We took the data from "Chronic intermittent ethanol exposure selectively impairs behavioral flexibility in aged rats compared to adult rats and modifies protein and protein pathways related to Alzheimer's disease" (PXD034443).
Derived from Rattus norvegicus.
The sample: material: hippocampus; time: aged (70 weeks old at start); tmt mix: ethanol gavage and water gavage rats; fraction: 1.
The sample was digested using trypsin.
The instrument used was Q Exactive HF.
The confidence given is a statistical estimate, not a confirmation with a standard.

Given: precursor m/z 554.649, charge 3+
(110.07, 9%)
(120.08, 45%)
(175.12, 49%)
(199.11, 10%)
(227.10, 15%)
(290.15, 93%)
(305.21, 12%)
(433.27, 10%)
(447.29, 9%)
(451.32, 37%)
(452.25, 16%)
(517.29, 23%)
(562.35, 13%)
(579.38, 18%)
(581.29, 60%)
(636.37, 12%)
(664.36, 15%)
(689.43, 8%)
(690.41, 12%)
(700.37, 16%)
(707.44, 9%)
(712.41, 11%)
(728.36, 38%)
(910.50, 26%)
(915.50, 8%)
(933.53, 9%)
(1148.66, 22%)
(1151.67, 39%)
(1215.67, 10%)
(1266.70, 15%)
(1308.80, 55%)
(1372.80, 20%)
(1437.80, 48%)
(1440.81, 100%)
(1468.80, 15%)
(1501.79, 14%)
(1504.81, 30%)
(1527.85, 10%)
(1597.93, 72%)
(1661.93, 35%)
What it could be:
1) [TMTpro]-QVRPM[Oxidation]LLVDDR | good
Modified residues: a TMTpro tag on the N-terminus and oxidation on M5
Theoretical neutral mass: 1660.9255 Da
Intensity explained: 29%
Bond coverage: 3 of 10
Measured neutral mass: 1660.925 Da
Order not shown by the fragments: V2-D9
Fragment matches:
(110.07, 9%) n/a
(120.08, 45%) n/a
(175.12, 49%) y1
(199.11, 10%) n/a
(227.10, 15%) n/a
(290.15, 93%) y2
(305.21, 12%) cleaved tag
(433.27, 10%) b1
(447.29, 9%) n/a
(451.32, 37%) n/a
(452.25, 16%) n/a
(517.29, 23%) n/a
(562.35, 13%) n/a
(579.38, 18%) n/a
(581.29, 60%) n/a
(636.37, 12%) n/a
(664.36, 15%) n/a
(689.43, 8%) n/a
(690.41, 12%) n/a
(700.37, 16%) n/a
(707.44, 9%) n/a
(712.41, 11%) n/a
(728.36, 38%) n/a
(910.50, 26%) y8-CH4SO
(915.50, 8%) b5-NH3
(933.53, 9%) n/a
(1148.66, 22%) n/a
(1151.67, 39%) n/a
(1215.67, 10%) n/a
(1266.70, 15%) n/a
(1308.80, 55%) b9-CH4SO
(1372.80, 20%) b9
(1437.80, 48%) n/a
(1440.81, 100%) n/a
(1468.80, 15%) n/a
(1501.79, 14%) n/a
(1504.81, 30%) n/a
(1527.85, 10%) n/a
(1597.93, 72%) n/a
(1661.93, 35%) precursor